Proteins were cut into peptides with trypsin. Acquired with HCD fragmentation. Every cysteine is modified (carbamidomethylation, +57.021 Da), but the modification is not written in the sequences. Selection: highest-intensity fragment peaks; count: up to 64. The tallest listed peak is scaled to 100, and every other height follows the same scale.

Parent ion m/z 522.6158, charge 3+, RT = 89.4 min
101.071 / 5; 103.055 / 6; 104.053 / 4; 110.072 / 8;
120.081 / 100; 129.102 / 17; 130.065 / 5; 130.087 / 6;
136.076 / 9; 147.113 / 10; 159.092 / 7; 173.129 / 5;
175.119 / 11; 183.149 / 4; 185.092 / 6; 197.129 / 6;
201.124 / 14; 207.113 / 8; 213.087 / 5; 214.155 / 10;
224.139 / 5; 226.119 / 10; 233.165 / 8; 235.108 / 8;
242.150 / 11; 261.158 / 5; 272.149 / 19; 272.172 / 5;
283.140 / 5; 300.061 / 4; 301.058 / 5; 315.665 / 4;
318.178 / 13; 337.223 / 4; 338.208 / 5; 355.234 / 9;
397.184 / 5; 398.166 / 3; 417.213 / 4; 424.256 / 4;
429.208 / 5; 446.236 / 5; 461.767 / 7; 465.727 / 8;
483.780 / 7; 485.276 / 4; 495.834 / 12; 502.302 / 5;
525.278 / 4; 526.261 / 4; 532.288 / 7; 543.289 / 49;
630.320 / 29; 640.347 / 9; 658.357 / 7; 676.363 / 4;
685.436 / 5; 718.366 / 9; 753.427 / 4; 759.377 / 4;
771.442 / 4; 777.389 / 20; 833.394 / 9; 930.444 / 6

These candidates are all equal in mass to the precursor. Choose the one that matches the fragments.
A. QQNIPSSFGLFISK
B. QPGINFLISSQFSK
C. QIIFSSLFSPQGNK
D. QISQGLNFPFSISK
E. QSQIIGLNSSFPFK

Answer: C
The matched b and y ions number 1 for A, 3 for B, 13 for C, 2 for D and 1 for E.

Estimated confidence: 0.99
Matched peaks: 101.07 [a1]; 120.08 [imm. F]; 129.10 [y1-H2O]; 130.09 [y1-NH3]; 147.11 [y1]; 173.13 [int(SL-CO)]; 185.09 [int(SP)]; 201.12 [int(SL)]; 207.11 [int(FS-CO)]; 214.16 [a2]; 224.14 [b2-H2O]; 226.12 [int(PQ)]; 235.11 [int(FS)]; 242.15 [b2]; 261.16 [y2]; 272.15 [y5^2+]; 283.14 [int(PQG)]; 315.67 [y6^2+]; 318.18 [y3]; 337.22 [b3-H2O]; 338.21 [b3-NH3]; 355.23 [b3]; 397.18 [int(PQGN)]; 429.21 [y4-NH3]; 446.24 [y4]; 485.28 [b4-NH3]; 502.30 [b4]; 526.26 [y5-NH3]; 543.29 [y5]; 630.32 [y6]; 658.36 [b6-H2O]; 676.36 [b6]; 759.38 [y7-H2O]; 771.44 [b7-H2O]; 777.39 [y7]